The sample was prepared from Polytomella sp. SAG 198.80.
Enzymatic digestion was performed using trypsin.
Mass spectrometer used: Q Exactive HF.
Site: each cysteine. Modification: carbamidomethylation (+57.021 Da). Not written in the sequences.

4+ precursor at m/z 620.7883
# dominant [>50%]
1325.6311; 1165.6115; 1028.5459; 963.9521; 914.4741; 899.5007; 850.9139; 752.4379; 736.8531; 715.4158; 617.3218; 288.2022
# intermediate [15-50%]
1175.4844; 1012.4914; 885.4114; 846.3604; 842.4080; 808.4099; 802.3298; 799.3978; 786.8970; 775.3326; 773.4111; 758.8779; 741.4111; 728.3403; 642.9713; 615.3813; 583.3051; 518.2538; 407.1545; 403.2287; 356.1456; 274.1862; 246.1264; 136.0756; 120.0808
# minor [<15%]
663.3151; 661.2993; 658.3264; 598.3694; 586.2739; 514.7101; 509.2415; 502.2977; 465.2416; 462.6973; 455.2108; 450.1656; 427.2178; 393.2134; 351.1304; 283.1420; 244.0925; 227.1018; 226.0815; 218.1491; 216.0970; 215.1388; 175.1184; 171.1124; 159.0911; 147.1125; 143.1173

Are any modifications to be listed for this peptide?
Nope.

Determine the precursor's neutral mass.
The expression (m/z − 1.00728) × 4 evaluates to 2479.124 Da.

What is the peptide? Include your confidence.
1. NEYFPEEVFCHEFHLVDLR (confidence 99%)

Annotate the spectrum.
120.08 is immonium F, 136.08 is immonium Y, 175.12 is y1, 216.10 is a2, 226.08 is b2-H2O, 227.10 is internal PE, 244.09 is b2, 288.20 is y2, 356.15 is internal PEE, 403.23 is y3, 407.15 is b3, 455.21 is internal PEEV, 465.24 is internal HLVD, 502.30 is y4, 583.31 is y9 2+, 615.38 is y5, 642.97 is y15 3+, 663.32 is y10 2+, 728.34 is y11-NH3 2+, 736.85 is y11 2+, 752.44 is y6, 842.41 is y13-NH3 2+, 850.91 is y13 2+, 899.50 is y7, 963.95 is y15 2+, 1028.55 is y8, 1165.61 is y9, 1325.63 is y10